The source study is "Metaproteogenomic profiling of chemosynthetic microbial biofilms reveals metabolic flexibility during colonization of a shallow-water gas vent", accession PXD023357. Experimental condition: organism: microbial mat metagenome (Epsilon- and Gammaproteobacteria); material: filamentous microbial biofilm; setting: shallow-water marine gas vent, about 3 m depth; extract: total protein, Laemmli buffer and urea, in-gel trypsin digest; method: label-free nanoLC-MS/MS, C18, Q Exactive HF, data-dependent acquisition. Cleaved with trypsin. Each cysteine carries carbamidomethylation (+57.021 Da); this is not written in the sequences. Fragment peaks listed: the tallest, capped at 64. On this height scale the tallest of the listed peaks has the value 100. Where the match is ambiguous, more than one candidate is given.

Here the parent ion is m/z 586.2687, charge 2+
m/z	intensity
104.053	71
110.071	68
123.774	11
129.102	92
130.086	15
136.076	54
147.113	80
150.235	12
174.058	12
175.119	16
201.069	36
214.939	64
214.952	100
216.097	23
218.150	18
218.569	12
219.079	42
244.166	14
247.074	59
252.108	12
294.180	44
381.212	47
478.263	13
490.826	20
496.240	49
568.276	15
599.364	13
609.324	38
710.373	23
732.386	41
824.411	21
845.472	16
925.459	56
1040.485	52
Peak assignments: 147.113: y1, 218.150: y2, 381.212: y3, 496.240: y4, 609.324: y5, 710.373: y6, 824.411: y7, 925.459: y8, 1040.485: y9, 247.074: b2, 129.102: y1-H2O, 130.086: y1-NH3, 219.079: a2, 216.097: internal TN, 104.053: imm(M), 136.076: imm(Y)
Best candidate: MDTNTIDYAK
Match confidence: 0.99
Not ruled out: n/a
Mods: none
Molecular formula: C49H78N12O19S
Matched intensity: 59%
Bond coverage: 9 of 9
Order not shown by the fragments: none